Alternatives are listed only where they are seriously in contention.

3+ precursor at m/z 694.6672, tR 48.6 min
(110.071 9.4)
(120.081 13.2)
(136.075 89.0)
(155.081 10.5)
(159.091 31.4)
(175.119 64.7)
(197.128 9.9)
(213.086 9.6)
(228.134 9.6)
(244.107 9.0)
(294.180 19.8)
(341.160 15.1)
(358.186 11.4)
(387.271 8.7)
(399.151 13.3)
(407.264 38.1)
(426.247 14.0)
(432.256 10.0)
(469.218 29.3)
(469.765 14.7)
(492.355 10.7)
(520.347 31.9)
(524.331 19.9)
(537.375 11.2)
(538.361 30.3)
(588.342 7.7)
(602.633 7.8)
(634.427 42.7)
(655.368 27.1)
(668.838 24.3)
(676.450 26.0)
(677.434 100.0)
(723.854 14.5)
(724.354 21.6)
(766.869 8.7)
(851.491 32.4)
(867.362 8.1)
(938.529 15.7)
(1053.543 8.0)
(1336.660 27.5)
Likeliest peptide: GGYPGWQPDADSPVMHLVR [90%]
Modifications: none
Chemical formula: C93H136N26O27S
Precursor error: +0.4 ppm
Intensity explained: 57%
Bonds covered: 8 of 18
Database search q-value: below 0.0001
Neutral mass: 2080.980 Da
Stretches of unproven order: G1-Q7, P8-A10, P13-V14, L17-V18
Peak labels: 175.119 -> y1 +R, 387.271 -> y3 +LV, 524.331 -> y4 +H, 655.368 -> y5 +M, 851.491 -> y7 +PV, 426.247 -> y7(2+), 938.529 -> y8 +S, 469.765 -> y8(2+), 1053.543 -> y9 +D, 1336.660 -> y12 +PDA, 668.838 -> y12(2+), 723.854 -> y13-H2O(2+), 724.354 -> y13-NH3(2+), 155.081 -> internal PG, 197.128 -> internal PV, 213.086 -> internal PD, 244.107 -> internal GW, 341.160 -> internal PGW, 399.151 -> internal PDAD, 469.218 -> internal PGWQ, 110.071 -> Imm-H, 136.075 -> Imm-Y, 159.091 -> Imm-W

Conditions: Enzyme used for proteolysis: trypsin. Note that the data were acquired on Q Exactive with HCD fragmentation.